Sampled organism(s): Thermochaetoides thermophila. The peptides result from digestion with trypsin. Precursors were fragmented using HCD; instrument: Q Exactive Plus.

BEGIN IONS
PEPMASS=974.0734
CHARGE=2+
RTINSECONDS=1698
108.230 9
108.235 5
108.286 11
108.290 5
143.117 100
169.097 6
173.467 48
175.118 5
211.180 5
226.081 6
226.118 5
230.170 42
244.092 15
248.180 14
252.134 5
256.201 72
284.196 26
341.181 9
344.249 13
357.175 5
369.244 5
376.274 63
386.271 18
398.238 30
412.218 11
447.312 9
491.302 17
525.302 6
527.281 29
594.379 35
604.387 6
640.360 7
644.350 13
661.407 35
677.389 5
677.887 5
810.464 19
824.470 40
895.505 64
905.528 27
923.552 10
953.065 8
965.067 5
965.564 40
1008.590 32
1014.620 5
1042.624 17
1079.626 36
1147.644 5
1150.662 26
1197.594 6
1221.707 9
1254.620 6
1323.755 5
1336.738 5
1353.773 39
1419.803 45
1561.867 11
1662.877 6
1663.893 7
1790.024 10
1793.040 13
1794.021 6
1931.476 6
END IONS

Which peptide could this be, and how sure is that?
  (+229.16)-RPGLFLEPVDFAK(+229.16) (99%)

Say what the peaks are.
230.170 (intact tag); 376.274 (y1); 386.271 (b1); 447.312 (y2); 594.379 (y3); 677.389 (b10(2+)); 677.887 (b10(2+) isotope); 905.528 (y6); 965.067 (precursor-H2O(2+)); 965.564 (precursor-NH3(2+)); 1042.624 (b7); 1147.644 (y8); 1221.707 (b9-NH3); 1336.738 (b10-NH3); 1353.773 (b10); 1561.867 (y12)